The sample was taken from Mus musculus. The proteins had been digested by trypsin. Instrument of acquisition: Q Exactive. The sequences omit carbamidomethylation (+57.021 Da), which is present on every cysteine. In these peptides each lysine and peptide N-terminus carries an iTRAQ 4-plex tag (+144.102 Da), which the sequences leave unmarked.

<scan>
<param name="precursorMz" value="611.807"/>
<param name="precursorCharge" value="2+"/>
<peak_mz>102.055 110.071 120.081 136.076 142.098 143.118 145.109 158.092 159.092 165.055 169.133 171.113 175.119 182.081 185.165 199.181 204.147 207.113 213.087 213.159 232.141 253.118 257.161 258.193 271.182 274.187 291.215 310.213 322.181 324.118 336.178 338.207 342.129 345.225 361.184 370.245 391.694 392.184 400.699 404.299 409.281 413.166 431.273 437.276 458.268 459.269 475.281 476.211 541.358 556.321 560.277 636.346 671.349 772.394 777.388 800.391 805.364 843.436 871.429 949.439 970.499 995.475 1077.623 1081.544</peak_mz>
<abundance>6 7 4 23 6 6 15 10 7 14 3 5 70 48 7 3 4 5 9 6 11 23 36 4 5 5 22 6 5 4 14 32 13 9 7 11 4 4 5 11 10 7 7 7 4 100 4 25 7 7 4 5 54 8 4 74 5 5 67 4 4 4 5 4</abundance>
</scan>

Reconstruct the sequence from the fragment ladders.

Taking the precursor at m/z 611.807 with its charge of 2+, we get a neutral mass of 1221.599 Da.

b series, N-terminal end first, starting from the mass of a proton (1.007):
b1 232.141: +231.134 = S with the terminal +144.10
b2 345.225: +113.084 = L/I
b3 459.269: +114.044 = N
b4 556.321: +97.052 = P
b5 671.349: +115.028 = D
b6 800.391: +129.042 = E
b7 871.429: +71.038 = A
b8 970.499: +99.070 = V
Gap from the last b ion to MH+ - H2O: 234.10 = a gap, perhaps A + Y, or F + S, or H + P

Together the steps give SLNPDEAV{234.10}, with each open stretch written as its mass. Any L could be I.

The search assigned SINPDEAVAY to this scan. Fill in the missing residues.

The gap of 234.10 is AY, calculated 234.100.
Its calculated mass is 1221.600 Da, and the precursor gives 1221.599.

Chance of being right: 99%
Interpreted peaks: {"Imm-E": 102.055, "Imm-Y": 136.076, "internal AV-CO": 143.118, "whole tag": 145.109, "internal AV": 171.113, "y1": 182.081, "a1": 204.147, "internal PD": 213.087, "b1": 232.141, "y2": 253.118, "internal PDE-H2O": 324.118, "internal PDE": 342.129, "b2": 345.225, "internal PDEA": 413.166, "a3": 431.273, "b3": 459.269, "b4": 556.321, "b5": 671.349, "a6": 772.394, "b6": 800.391, "a7": 843.436, "b7": 871.429, "b8": 970.499}